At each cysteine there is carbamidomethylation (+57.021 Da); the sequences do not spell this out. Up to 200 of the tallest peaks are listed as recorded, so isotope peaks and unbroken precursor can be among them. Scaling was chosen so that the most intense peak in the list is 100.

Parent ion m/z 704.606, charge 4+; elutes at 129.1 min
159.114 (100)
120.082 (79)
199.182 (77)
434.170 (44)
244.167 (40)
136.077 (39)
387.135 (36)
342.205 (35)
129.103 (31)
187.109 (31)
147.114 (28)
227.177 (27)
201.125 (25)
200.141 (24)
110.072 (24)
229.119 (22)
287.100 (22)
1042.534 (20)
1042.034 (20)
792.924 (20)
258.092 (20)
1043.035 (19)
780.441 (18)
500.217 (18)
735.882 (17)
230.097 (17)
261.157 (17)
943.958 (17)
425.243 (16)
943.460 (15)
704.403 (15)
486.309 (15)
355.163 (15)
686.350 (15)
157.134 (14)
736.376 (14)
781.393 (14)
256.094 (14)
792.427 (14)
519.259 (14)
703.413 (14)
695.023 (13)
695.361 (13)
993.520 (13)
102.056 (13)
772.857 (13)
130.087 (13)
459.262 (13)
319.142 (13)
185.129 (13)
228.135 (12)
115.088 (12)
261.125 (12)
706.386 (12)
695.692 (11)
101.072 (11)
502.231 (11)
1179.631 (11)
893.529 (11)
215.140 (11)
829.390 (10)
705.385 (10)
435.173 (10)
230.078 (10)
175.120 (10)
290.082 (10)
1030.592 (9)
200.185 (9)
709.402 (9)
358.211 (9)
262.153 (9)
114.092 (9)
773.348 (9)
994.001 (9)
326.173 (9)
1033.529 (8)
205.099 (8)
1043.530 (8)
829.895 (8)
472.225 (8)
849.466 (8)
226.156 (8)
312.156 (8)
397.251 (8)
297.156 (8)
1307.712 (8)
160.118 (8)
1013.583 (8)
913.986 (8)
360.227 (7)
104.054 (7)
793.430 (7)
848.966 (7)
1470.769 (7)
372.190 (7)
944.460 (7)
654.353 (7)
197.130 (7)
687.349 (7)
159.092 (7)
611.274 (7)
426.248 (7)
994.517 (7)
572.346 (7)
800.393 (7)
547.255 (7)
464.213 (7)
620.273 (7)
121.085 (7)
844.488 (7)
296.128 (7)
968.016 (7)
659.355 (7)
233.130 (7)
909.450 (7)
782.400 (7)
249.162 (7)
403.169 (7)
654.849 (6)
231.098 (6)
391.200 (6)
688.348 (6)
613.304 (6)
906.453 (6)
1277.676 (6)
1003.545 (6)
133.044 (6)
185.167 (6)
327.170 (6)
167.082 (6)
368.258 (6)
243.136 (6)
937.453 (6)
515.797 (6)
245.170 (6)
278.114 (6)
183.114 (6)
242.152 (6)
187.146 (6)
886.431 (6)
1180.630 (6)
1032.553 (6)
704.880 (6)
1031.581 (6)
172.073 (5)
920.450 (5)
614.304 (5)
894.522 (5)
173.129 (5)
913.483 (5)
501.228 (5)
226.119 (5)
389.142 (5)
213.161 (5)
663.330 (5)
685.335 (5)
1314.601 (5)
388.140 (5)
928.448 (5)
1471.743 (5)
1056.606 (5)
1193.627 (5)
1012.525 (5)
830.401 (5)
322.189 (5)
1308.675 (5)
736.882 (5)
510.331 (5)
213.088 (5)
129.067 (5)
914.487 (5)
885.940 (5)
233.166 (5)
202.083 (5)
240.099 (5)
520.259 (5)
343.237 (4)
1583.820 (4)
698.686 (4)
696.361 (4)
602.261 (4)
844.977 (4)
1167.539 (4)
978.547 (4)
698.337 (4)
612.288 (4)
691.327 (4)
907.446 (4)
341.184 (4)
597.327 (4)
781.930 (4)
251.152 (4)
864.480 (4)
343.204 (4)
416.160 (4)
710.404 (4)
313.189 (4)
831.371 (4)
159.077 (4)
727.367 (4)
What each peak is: 102.056 -> imm E, 110.072 -> imm H, 120.082 -> imm F, 121.085 -> imm F+i, 129.103 -> y1-H2O, 130.087 -> y1-NH3, 133.044 -> imm C(cam), 136.077 -> imm Y, 147.114 -> y1, 159.114 -> a2, 160.118 -> a2+i, 187.109 -> b2, 226.156 -> y2-H2O, 244.167 -> y2, 245.170 -> y2+i, 287.100 -> int. GND, 319.142 -> int. FGN, 322.189 -> int. HLA, 326.173 -> int. DIP, 341.184 -> y3-NH3, 358.211 -> y3, 387.135 -> int. PCE, 388.140 -> int. PCE+i, 391.200 -> b4, 403.169 -> int. CEI, 434.170 -> int. FGND, 435.173 -> int. FGND+i, 459.262 -> y4, 500.217 -> int. IPCE, 515.797 -> y9²⁺, 572.346 -> y5, 597.327 -> y10²⁺, 602.261 -> b6-H2O, 613.304 -> int. PCEIL, 620.273 -> b6, 654.353 -> y11²⁺, 654.849 -> y11²⁺+i, 695.023 -> y17³⁺, 695.361 -> y17³⁺+i, 695.692 -> y17³⁺+2i, 709.402 -> y6, 710.404 -> y6+i, 727.367 -> y12-NH3²⁺, 735.882 -> y12²⁺, 780.441 -> y7, 792.427 -> y13²⁺, 792.924 -> y13²⁺+i, 793.430 -> y13²⁺+2i, 848.966 -> y14²⁺, 849.466 -> y14²⁺+i, 893.529 -> y8, 913.483 -> y15²⁺, 913.986 -> y15²⁺+i, 914.487 -> y15²⁺+2i, 1030.592 -> y9, 1033.529 -> y17-NH3²⁺, 1042.034 -> y17²⁺, 1042.534 -> y17²⁺+i, 1043.035 -> y17²⁺+2i, 1043.530 -> y17²⁺+3i, 1470.769 -> y12
Call: SVFGNDIPCEILYNYHLAHITNPK (prob. 99%)
Modifications: only the fixed ones
Theoretical neutral mass: 2814.3799 Da
Matched intensity: 44%
Bond coverage: 19 of 23
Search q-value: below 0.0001
Protein match: Uncharacterized protein (CAALFM_C400050WA, A0A1D8PL18)
Residues whose order the peaks leave open: S1-V2, F3-G4, N5-D6, P8-C9
Probable co-eluting peptide: LIDLLTEFTEHNPNDVNK, charge 3, m/z 704.70; its peaks: 227.177 -> b2, 261.157 -> y2, 342.205 -> b3, 360.227 -> y3, 686.350 -> y6, 800.393 -> y7, 937.453 -> y8, 1167.539 -> y10

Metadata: The specimen is from Candida albicans. Digestion enzyme: trypsin. MS2 spectra: HCD, acquired on LTQ Orbitrap Elite.